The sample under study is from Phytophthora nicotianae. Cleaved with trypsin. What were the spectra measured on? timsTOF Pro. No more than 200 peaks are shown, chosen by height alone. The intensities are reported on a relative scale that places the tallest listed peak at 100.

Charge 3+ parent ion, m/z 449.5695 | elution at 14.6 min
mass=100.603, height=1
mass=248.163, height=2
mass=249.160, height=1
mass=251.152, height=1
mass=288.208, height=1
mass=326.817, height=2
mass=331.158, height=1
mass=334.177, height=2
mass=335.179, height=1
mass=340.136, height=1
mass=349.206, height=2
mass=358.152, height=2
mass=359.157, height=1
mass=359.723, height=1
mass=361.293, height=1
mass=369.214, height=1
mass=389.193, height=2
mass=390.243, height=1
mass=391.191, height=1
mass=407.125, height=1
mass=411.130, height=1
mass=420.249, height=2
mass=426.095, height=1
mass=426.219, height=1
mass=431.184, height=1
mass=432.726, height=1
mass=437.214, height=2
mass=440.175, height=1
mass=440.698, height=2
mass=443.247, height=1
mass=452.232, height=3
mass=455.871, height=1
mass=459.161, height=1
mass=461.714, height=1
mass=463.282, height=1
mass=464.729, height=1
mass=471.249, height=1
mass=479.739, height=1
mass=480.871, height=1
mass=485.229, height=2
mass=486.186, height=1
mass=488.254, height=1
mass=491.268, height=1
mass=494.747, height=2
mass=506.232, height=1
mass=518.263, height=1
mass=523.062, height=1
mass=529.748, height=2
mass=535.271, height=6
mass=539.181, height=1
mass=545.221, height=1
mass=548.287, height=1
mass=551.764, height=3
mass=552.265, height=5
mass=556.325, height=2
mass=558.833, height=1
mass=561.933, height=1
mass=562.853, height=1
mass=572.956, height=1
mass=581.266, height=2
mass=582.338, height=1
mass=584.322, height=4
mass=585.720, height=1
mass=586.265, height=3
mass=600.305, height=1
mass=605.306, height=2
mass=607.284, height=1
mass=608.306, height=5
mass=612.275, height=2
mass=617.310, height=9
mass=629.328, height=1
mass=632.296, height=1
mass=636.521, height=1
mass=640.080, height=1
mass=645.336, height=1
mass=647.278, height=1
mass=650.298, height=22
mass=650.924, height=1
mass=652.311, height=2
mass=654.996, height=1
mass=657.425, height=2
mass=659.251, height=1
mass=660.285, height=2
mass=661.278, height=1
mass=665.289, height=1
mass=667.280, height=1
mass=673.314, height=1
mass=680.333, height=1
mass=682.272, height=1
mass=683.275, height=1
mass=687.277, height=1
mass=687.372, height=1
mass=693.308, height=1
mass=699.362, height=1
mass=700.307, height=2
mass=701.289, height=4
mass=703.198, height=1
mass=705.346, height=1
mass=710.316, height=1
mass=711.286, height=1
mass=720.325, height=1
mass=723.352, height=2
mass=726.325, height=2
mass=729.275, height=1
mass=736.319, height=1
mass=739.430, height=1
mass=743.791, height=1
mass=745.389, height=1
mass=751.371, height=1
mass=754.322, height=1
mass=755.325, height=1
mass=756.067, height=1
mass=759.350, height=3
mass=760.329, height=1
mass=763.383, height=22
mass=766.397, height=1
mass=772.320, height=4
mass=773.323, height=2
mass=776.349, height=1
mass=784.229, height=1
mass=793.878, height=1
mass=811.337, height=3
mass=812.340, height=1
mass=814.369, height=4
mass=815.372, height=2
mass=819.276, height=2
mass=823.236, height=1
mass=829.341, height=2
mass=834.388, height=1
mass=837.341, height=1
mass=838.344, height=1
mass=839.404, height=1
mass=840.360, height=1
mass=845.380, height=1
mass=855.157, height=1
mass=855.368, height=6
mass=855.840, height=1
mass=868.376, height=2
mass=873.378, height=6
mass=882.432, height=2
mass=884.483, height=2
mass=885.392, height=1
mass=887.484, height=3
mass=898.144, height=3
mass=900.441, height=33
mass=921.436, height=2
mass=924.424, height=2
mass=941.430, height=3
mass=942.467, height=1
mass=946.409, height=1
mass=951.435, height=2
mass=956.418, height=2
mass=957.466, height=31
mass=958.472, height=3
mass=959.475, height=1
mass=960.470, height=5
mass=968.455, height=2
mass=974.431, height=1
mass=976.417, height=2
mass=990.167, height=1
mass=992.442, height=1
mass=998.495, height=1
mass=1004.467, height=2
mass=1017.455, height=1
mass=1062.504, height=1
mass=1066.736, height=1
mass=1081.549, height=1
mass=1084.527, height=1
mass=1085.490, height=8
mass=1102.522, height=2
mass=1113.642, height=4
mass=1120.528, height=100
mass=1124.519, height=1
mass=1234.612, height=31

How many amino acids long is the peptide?
12 residues long.

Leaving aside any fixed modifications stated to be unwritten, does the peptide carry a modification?
No, none to report.

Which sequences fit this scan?
1. IIYGHLDDATTK (prob. 99%)

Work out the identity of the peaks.
y2 at 248.163 | int. HL at 251.152 | int. IYG at 334.177 | y3 at 349.206 | int. YGH at 358.152 | int. YGH iso1 at 359.157 | b3 at 390.243 | y4 at 420.249 | y5 at 535.271 | y10-H2O++ at 551.764 | a5 at 556.325 | b5 at 584.322 | y11-H2O++ at 608.306 | y11++ at 617.310 | y6-H2O at 632.296 | y6 at 650.298 | y7 at 763.383 | y8-H2O at 882.432 | y8 at 900.441 | y9 at 957.466 | y9 iso1 at 958.472 | y9 iso2 at 959.475 | b9 at 998.495 | b10-H2O at 1081.549 | y10-H2O at 1102.522 | y10 at 1120.528

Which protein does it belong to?
Aconitate hydratase, mitochondrial (L915_11022, W2GM17), residues 74 to 85; the same sequence is also encoded elsewhere (other genes: 1).

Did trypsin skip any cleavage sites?
No, none.